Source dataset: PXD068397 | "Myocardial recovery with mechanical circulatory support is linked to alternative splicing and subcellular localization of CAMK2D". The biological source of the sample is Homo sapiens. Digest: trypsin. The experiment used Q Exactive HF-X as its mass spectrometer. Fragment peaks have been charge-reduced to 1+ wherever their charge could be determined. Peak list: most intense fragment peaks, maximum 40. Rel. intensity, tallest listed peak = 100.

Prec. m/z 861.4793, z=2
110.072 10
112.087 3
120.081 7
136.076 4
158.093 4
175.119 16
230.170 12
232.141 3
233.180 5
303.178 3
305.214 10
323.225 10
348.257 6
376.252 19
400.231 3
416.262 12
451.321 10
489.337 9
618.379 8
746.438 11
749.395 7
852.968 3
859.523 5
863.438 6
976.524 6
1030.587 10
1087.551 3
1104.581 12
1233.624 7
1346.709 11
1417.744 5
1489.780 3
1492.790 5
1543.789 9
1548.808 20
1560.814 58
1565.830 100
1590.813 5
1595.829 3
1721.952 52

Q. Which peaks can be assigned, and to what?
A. 112.087 -> imm R-NH3, 120.081 -> imm F, 158.093 -> y1-NH3, 175.119 -> y1, 232.141 -> y2, 303.178 -> y3, 305.214 -> whole tag, 348.257 -> a1, 376.252 -> b1, 416.262 -> y4, 489.337 -> b2, 618.379 -> b3, 746.438 -> b4, 749.395 -> y7, 852.968 -> p-NH3 2+, 859.523 -> b5, 863.438 -> y8, 976.524 -> y9, 1030.587 -> b7, 1087.551 -> y10-NH3, 1104.581 -> y10, 1233.624 -> y11, 1346.709 -> y12, 1721.952 -> p

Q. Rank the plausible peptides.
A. (tmtpro)-ALEQLNGFELAGR (99%)